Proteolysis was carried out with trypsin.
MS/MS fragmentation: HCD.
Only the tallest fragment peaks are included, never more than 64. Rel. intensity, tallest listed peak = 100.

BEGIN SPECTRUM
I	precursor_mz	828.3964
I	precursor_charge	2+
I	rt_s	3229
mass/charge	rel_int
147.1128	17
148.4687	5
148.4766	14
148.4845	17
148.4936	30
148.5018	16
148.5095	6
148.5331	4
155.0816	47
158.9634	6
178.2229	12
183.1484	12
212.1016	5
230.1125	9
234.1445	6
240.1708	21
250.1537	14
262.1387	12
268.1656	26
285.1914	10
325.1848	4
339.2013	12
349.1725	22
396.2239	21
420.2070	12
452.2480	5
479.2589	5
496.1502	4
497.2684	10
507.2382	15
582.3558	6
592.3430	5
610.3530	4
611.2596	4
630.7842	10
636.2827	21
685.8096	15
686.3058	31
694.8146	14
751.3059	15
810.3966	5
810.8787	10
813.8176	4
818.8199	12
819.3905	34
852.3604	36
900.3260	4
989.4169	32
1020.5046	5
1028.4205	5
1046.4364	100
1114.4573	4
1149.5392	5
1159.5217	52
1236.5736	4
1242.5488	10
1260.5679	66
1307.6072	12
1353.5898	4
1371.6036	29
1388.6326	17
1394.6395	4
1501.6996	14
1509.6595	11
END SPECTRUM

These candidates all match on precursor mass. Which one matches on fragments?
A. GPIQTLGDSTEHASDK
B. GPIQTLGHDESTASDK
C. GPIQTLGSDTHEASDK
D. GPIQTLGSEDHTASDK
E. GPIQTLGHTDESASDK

E, sequence GPIQTLGHTDESASDK.

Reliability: 99%
What each peak is: {"y1": 147.1128, "y2": 262.1387, "y3": 349.1725, "y4": 420.2070, "y5": 507.2382, "y6": 636.2827, "y7": 751.3059, "y8": 852.3604, "y9": 989.4169, "y10": 1046.4364, "y11": 1159.5217, "y12": 1260.5679, "y12^2": 630.7842, "y13": 1388.6326, "y13^2": 694.8146, "y14": 1501.6996, "b2": 155.0816, "b3": 268.1656, "b4": 396.2239, "b5": 497.2684, "b6": 610.3530, "b10": 1020.5046, "b11": 1149.5392, "b12": 1236.5736, "b13": 1307.6072, "b14": 1394.6395, "b15": 1509.6595, "y10-18": 1028.4205, "y12-18": 1242.5488, "y13-17": 1371.6036, "y13-18^2": 685.8096, "y13-17^2": 686.3058, "b3-18": 250.1537, "b5-18": 479.2589, "b6-18": 592.3430, "a3": 240.1708, "a6": 582.3558, "precursor-18^2": 819.3905, "internal QT-18": 212.1016, "internal QT": 230.1125, "internal PIQ": 339.2013}